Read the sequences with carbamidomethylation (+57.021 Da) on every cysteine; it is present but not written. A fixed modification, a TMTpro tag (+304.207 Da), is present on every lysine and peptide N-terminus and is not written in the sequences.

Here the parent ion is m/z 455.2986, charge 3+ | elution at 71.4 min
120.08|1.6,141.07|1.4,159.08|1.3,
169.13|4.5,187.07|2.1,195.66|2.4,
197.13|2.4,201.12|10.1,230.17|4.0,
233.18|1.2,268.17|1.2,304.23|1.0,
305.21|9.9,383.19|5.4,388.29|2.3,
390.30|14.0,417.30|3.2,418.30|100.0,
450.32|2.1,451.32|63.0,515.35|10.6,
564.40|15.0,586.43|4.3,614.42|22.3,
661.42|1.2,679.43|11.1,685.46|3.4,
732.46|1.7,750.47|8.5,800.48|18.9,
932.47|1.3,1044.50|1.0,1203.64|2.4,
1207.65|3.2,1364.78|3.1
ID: LPVADIK - 60%; alternatively IPVADIK - 40%
The sequence fits with Ile and with Leu.
Measured neutral mass: 1362.874 Da
Peak assignments (top candidate): b1 at 418.30, y1 at 451.32, b3 at 614.42, b5 at 800.48, y2 at 564.40, a1 at 390.30, y3 at 679.43, b2 at 515.35, cleaved tag at 305.21, y4 at 750.47, PVAD internal at 383.19, PV-CO internal at 169.13, a3 at 586.43, b4 at 685.46, PV internal at 197.13, AD internal at 187.07, y4-H2O at 732.46, AD-CO internal at 159.08, y3-H2O at 661.42, PVA internal at 268.17

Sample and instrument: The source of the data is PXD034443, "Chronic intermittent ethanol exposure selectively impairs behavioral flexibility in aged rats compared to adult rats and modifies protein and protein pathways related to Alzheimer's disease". Sample species: Rattus norvegicus. The sample was digested using trypsin. MS used: Q Exactive HF.